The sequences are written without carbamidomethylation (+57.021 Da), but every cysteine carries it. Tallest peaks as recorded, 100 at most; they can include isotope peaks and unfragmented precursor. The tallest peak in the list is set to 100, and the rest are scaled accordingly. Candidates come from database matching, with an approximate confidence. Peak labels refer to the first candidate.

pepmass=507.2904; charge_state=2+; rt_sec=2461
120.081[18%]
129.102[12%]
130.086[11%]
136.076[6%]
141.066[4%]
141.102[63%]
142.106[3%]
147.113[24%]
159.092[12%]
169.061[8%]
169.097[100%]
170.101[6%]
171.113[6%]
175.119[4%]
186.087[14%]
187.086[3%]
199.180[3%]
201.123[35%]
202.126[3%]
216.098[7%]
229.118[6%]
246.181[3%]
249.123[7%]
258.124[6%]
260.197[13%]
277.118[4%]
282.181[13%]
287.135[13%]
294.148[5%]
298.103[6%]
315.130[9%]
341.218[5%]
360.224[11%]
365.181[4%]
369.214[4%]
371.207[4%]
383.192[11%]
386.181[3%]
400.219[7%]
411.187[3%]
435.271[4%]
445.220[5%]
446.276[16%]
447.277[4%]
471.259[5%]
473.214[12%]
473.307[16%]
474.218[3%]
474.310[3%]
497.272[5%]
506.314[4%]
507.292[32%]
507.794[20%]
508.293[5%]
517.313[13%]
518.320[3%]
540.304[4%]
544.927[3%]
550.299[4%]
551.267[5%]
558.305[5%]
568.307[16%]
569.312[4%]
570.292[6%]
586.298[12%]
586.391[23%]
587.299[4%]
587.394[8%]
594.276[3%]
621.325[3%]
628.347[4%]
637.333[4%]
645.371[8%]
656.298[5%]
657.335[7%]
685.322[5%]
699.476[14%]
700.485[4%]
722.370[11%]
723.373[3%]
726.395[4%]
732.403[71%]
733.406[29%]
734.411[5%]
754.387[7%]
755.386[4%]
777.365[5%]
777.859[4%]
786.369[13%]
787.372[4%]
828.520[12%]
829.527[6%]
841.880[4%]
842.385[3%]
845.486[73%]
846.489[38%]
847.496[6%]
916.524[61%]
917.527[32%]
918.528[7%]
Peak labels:
y1 147.113
y2 260.197
y3 446.276
y4 517.313
y5 645.371
y6 732.403
y7 845.486
y8 916.524
b2 169.097
b3 282.181
b4 369.214
b5 497.272
b6 568.307
b7 754.387
y1-H2O 129.102
y1-NH3 130.086
y5-NH3 628.347
b6-H2O 550.299
a2 141.102
a4 341.218
a7 726.395
p++ 507.292
int IS 201.123
int SQ 216.098
int AW 258.124
int SQA 287.135
int AWI 371.207
int QAW 386.181
int AISQ 400.219
int SQAW 473.214
imm W 159.092
a2 13C 142.106
b2 13C 170.101
int IS 13C 202.126
y3 13C 447.277
int SQAW 13C 474.218
p++ 13C 507.794
p++ 13C2 508.293
y4 13C 518.320
b6 13C 569.312
y6 13C 733.406
y6 13C2 734.411
b7 13C 755.386
y7 13C 846.489
y7 13C2 847.496
y8 13C 917.527
y8 13C2 918.528
Proposed peptide: PAISQAWIK
Estimated probability: 99%
Also possible: nothing close
Modified residues: none
Chemical formula: C48H76N12O12
Monoisotopic mass: 1012.5706 Da
Precursor error: -4.3 ppm
Species: Homo sapiens
Neutral mass: 1012.566 Da
Residues whose order the peaks leave open: none

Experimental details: Organism of origin: Homo sapiens. Fragmented by HCD.